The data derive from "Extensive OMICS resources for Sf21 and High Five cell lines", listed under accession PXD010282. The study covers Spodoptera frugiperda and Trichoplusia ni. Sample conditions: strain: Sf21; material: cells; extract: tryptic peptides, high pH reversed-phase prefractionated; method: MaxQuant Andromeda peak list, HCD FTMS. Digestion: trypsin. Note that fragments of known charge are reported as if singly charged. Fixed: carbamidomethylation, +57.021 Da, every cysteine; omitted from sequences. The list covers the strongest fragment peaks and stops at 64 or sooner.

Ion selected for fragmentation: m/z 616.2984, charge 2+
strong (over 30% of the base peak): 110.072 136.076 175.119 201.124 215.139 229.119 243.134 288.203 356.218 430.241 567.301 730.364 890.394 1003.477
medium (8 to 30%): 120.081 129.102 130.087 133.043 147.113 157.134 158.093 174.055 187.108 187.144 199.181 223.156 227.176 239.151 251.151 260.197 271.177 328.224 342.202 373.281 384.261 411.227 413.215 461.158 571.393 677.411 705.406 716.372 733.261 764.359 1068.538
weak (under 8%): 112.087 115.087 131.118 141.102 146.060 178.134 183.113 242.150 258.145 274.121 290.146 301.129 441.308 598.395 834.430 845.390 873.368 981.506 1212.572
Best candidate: DLLCYHPASR
Probability correct: 50%
Alternative assignments: DLICYHPASR, probability 50%
Leucine and isoleucine cannot be told apart here.
Neutral mass: 1230.582 Da
Annotated peaks for the leading candidate:
175.119: y(1)
430.241: y(4)
567.301: y(5)
730.364: y(6)
890.394: y(7)
1003.477: y(8)
229.119: b(2)
342.202: b(3)
158.093: y(1)-NH3
413.215: y(4)-NH3
873.368: y(7)-NH3
201.124: a(2)
199.181: LL-CO internal
227.176: LL internal
274.121: LC internal
301.129: YH internal
461.158: CYH internal
110.072: imm H
112.087: imm R-NH3
133.043: imm C(cam)
136.076: imm Y